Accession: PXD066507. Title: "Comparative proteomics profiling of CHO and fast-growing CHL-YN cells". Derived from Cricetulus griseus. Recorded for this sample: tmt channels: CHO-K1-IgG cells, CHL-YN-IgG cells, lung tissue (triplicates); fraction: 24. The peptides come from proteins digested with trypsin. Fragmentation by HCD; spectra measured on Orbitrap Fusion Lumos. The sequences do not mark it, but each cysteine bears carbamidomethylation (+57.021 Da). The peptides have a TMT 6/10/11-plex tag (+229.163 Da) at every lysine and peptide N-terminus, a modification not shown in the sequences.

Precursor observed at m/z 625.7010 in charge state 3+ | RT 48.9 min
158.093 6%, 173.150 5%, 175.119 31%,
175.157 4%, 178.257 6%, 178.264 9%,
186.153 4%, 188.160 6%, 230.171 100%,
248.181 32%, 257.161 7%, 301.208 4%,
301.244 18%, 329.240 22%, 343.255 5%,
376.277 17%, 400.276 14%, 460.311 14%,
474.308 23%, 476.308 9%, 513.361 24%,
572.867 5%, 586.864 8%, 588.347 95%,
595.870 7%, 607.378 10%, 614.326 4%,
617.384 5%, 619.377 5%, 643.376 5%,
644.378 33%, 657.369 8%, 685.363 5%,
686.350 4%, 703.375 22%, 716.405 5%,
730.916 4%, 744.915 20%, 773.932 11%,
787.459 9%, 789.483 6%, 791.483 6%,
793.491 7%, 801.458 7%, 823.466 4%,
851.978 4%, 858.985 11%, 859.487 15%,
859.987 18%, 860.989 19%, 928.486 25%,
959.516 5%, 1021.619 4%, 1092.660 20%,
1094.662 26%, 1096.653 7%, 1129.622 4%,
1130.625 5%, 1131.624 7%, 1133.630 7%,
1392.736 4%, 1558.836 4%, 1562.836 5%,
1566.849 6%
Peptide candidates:
1) VFNKPQN[Deamidated]GSGIVR	very strong
Mods: deamidation on N7 | Formula: C78[13C]8H141N21[15N]2O23 | Calculated mass: 1874.0780 Da | Precursor error: +1.7 ppm | Bonds covered: 10 of 12 | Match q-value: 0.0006 | Species: Cricetulus griseus | Neutral mass: 1874.081 Da | Order not shown by the fragments: P5-Q6, G8-S9
Interpreted peaks: whole tag (230.171) | y6 (588.347) | b7 2+ (644.378) | y1 (175.119) | y9 (928.486) | b4 2+ (474.308) | b1 (329.240) | y7 (703.375) | b10 2+ (744.915) | a1 (301.244) | y12 2+ (773.932) | b2 (476.308) | b6 2+ (586.864) | b11 2+ (801.458) | y2-NH3 (257.161) | y1-NH3 (158.093) | y7-H2O (685.363) | int FNK (619.377) | b9 2+ (716.405) | y10 2+ (643.376) | y7-NH3 (686.350)